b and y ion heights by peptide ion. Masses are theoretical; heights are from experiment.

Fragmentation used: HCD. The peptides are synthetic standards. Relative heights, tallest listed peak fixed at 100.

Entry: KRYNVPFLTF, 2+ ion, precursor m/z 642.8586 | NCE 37
Mz 166.086 Int 78 (y1)
Mz 267.134 Int 100 (y2)
Mz 285.203 Int 8 (b2)
Mz 331.193 Int 6 (b5²⁺)
Mz 379.719 Int 25 (b6²⁺)
Mz 380.218 Int 8 (y3)
Mz 448.267 Int 2 (b3)
Mz 453.253 Int 24 (b7²⁺)
Mz 509.795 Int 7 (b8²⁺)
Mz 560.319 Int 1 (b9²⁺)
Mz 562.310 Int 29 (b4)
Mz 624.339 Int 3 (y5)
Mz 661.378 Int 51 (b5)
Mz 758.431 Int 7 (b6)
Mz 905.499 Int 52 (b7)
Mz 1018.583 Int 21 (b8)
Mz 1119.631 Int 1 (b9)

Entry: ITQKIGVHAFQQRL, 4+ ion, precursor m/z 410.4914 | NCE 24
Mz 132.102 Int 5 (y1)
Mz 215.139 Int 3 (b2)
Mz 416.262 Int 5 (y3)
Mz 432.923 Int 1 (y11³⁺)
Mz 439.266 Int 1 (b8²⁺)
Mz 450.246 Int 5 (y7²⁺)
Mz 471.293 Int 2 (b4)
Mz 474.785 Int 1 (b9²⁺)
Mz 475.609 Int 4 (y12³⁺)
Mz 503.288 Int 6 (b13³⁺)
Mz 509.291 Int 100 (y13³⁺)
Mz 528.291 Int 12 (y9²⁺)
Mz 544.320 Int 7 (y4)
Mz 584.833 Int 12 (y10²⁺)
Mz 648.880 Int 21 (y11²⁺)
Mz 691.389 Int 6 (y5)
Mz 762.426 Int 6 (y6)
Mz 763.434 Int 2 (y13²⁺)

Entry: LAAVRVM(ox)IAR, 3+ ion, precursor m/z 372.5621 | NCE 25
Mz 175.119 Int 4 (y1)
Mz 185.128 Int 13 (b2)
Mz 381.226 Int 2 (y6²⁺)
Mz 430.760 Int 10 (y7²⁺)
Mz 466.279 Int 100 (y8²⁺)
Mz 501.797 Int 92 (y9²⁺)
Mz 605.344 Int 1 (y5)
Mz 757.439 Int 1 (b7)

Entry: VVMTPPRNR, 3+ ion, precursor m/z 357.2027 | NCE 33
Mz 175.119 Int 96 (y1)
Mz 199.144 Int 12 (b2)
Mz 271.662 Int 8 (y4²⁺)
Mz 289.162 Int 9 (y2)
Mz 320.188 Int 90 (y5²⁺)
Mz 370.712 Int 38 (y6²⁺)
Mz 436.232 Int 100 (y7²⁺)
Mz 485.766 Int 56 (y8²⁺)
Mz 542.316 Int 17 (y4)
Mz 639.369 Int 30 (y5)
Mz 740.416 Int 6 (y6)

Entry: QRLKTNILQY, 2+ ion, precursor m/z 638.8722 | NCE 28
Mz 182.081 Int 12 (y1)
Mz 285.167 Int 6 (b2)
Mz 310.140 Int 45 (y2)
Mz 371.222 Int 4 (b6²⁺)
Mz 398.251 Int 6 (b3)
Mz 423.224 Int 11 (y3)
Mz 427.764 Int 22 (b7²⁺)
Mz 484.306 Int 28 (b8²⁺)
Mz 526.346 Int 17 (b4)
Mz 548.335 Int 77 (b9²⁺)
Mz 627.394 Int 7 (b5)
Mz 741.437 Int 11 (b6)
Mz 751.398 Int 3 (y6)
Mz 854.521 Int 46 (b7)
Mz 967.605 Int 100 (b8)
Mz 992.578 Int 4 (y8)

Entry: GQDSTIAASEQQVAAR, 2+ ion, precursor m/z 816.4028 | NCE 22
Mz 175.119 Int 7 (y1)
Mz 186.087 Int 5 (b2)
Mz 246.156 Int 12 (y2)
Mz 301.114 Int 6 (b3)
Mz 317.193 Int 23 (y3)
Mz 388.146 Int 5 (b4)
Mz 416.262 Int 8 (y4)
Mz 489.194 Int 8 (b5)
Mz 544.320 Int 6 (y5)
Mz 602.278 Int 17 (b6)
Mz 666.349 Int 1 (y13²⁺)
Mz 672.379 Int 13 (y6)
Mz 673.315 Int 11 (b7)
Mz 723.863 Int 3 (y14²⁺)
Mz 744.352 Int 15 (b8)
Mz 801.421 Int 15 (y7)
Mz 831.384 Int 4 (b9)
Mz 888.453 Int 66 (y8)
Mz 959.490 Int 65 (y9)
Mz 1030.528 Int 100 (y10)
Mz 1088.485 Int 3 (b11)
Mz 1143.612 Int 29 (y11)
Mz 1216.544 Int 3 (b12)
Mz 1244.659 Int 11 (y12)
Mz 1315.612 Int 8 (b13)
Mz 1331.691 Int 6 (y13)
Mz 1386.650 Int 4 (b14)
Mz 1446.718 Int 6 (y14)
Mz 1457.687 Int 3 (b15)

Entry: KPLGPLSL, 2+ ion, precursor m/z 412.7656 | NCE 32
Mz 132.102 Int 100 (y1)
Mz 219.134 Int 98 (y2)
Mz 226.155 Int 13 (b2)
Mz 247.160 Int 3 (b5²⁺)
Mz 339.239 Int 30 (b3)
Mz 347.218 Int 4 (b7²⁺)
Mz 396.261 Int 60 (b4)
Mz 429.271 Int 2 (y4)
Mz 486.292 Int 2 (y5)
Mz 493.313 Int 24 (b5)
Mz 606.397 Int 88 (b6)
Mz 693.429 Int 47 (b7)

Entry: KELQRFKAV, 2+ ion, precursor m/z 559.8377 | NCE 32
Mz 118.086 Int 47 (y1)
Mz 189.123 Int 59 (y2)
Mz 258.145 Int 35 (b2)
Mz 317.218 Int 29 (y3)
Mz 328.198 Int 12 (b5²⁺)
Mz 371.229 Int 18 (b3)
Mz 431.269 Int 12 (y7²⁺)
Mz 465.780 Int 100 (b7²⁺)
Mz 495.790 Int 12 (y8²⁺)
Mz 501.298 Int 88 (b8²⁺)

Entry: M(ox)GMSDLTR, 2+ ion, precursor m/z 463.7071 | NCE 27
Mz 175.119 Int 9 (y1)
Mz 205.064 Int 29 (b2)
Mz 276.167 Int 11 (y2)
Mz 336.105 Int 26 (b3)
Mz 361.679 Int 2 (y6²⁺)
Mz 389.251 Int 24 (y3)
Mz 423.137 Int 3 (b4)
Mz 504.278 Int 19 (y4)
Mz 538.164 Int 2 (b5)
Mz 591.310 Int 100 (y5)
Mz 722.350 Int 29 (y6)
Mz 779.372 Int 38 (y7)

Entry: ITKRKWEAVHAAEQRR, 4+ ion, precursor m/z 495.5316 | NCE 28
Mz 175.119 Int 4 (y1)
Mz 215.139 Int 4 (b2)
Mz 230.143 Int 22 (y3²⁺)
Mz 289.823 Int 2 (y7³⁺)
Mz 314.219 Int 3 (b5²⁺)
Mz 322.846 Int 1 (y8³⁺)
Mz 346.525 Int 2 (y9³⁺)
Mz 365.701 Int 4 (y6²⁺)
Mz 407.258 Int 5 (b6²⁺)
Mz 434.231 Int 13 (y7²⁺)
Mz 440.923 Int 1 (b11³⁺)
Mz 451.565 Int 2 (y11³⁺)
Mz 471.780 Int 8 (b7²⁺)
Mz 483.765 Int 7 (y8²⁺)
Mz 494.264 Int 1 (y12³⁺)
Mz 507.298 Int 4 (b8²⁺)
Mz 519.284 Int 19 (y9²⁺)
Mz 546.297 Int 5 (y13³⁺)
Mz 556.832 Int 6 (b9²⁺)
Mz 583.805 Int 11 (y10²⁺)
Mz 588.321 Int 1 (y4)
Mz 588.996 Int 52 (y14³⁺)
Mz 602.336 Int 4 (b15³⁺)
Mz 622.678 Int 100 (y15³⁺)
Mz 625.362 Int 4 (b10²⁺)
Mz 627.430 Int 3 (b5)
Mz 676.845 Int 6 (y11²⁺)
Mz 740.892 Int 2 (y12²⁺)
Mz 760.920 Int 10 (b13²⁺)

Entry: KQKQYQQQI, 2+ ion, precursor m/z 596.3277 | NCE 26
Mz 257.161 Int 14 (b2)
Mz 260.160 Int 31 (y2)
Mz 385.256 Int 17 (b3)
Mz 388.219 Int 21 (y3)
Mz 466.751 Int 23 (b7²⁺)
Mz 516.278 Int 7 (y4)
Mz 530.780 Int 100 (b8²⁺)
Mz 676.378 Int 31 (b5)
Mz 679.341 Int 11 (y5)
Mz 804.436 Int 50 (b6)
Mz 807.400 Int 12 (y6)
Mz 932.495 Int 67 (b7)
Mz 935.495 Int 29 (y7)
Mz 1060.553 Int 7 (b8)
Mz 1063.553 Int 34 (y8)

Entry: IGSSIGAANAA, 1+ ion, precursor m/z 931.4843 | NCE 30
Mz 161.092 Int 27 (y2)
Mz 171.113 Int 34 (b2)
Mz 258.145 Int 52 (b3)
Mz 275.135 Int 55 (y3)
Mz 345.177 Int 82 (b4)
Mz 346.172 Int 36 (y4)
Mz 458.261 Int 36 (b5)
Mz 474.231 Int 59 (y6)
Mz 586.320 Int 45 (b7)
Mz 587.315 Int 52 (y7)
Mz 657.357 Int 59 (b8)
Mz 771.400 Int 50 (b9)
Mz 842.437 Int 100 (b10)